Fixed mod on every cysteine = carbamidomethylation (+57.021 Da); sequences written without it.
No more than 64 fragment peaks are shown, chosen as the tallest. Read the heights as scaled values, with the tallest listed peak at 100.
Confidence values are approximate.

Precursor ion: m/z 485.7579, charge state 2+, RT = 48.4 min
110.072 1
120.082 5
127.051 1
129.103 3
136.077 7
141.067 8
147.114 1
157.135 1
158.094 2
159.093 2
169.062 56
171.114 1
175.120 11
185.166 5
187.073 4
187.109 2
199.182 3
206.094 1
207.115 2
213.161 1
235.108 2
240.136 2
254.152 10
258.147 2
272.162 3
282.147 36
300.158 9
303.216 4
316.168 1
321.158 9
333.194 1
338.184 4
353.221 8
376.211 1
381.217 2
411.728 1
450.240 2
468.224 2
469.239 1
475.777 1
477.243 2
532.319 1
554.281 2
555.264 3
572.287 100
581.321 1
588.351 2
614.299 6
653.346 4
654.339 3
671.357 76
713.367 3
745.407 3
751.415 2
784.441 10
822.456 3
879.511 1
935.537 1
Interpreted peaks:
ion	m/z
y(1)	175.120
y(2)	338.184
y(4)	572.287
y(5)	671.357
y(6)	784.441
b(2)	187.073
b(3)	300.158
y(1)-NH3	158.094
y(2)-NH3	321.158
y(3)-NH3	468.224
y(4)-H2O	554.281
y(4)-NH3	555.264
y(5)-H2O	653.346
b(2)-H2O	169.062
b(3)-H2O	282.147
b(4)-H2O	381.217
a(3)	272.162
p-NH3 2+	477.243
int. GL	171.114
int. LV-CO	185.166
int. VS	187.109
int. SF-CO	207.115
int. LV	213.161
int. SF	235.108
F immonium	120.082
Y immonium	136.077
Rank 1: [Acetyl]-SGLVSFYR
Match probability: 0.99
Formula: C45H67N11O13; Theoretical neutral mass: 969.4920 Da; Mass error: +9.5 ppm; Bond coverage: 5 of 7; Source protein: Angiopoietin-related protein 7 (ANGPTL7, O43827); Position in protein: 179-186

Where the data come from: Taxonomy: Homo sapiens. Proteolysis was carried out with trypsin. Fragmentation type: HCD.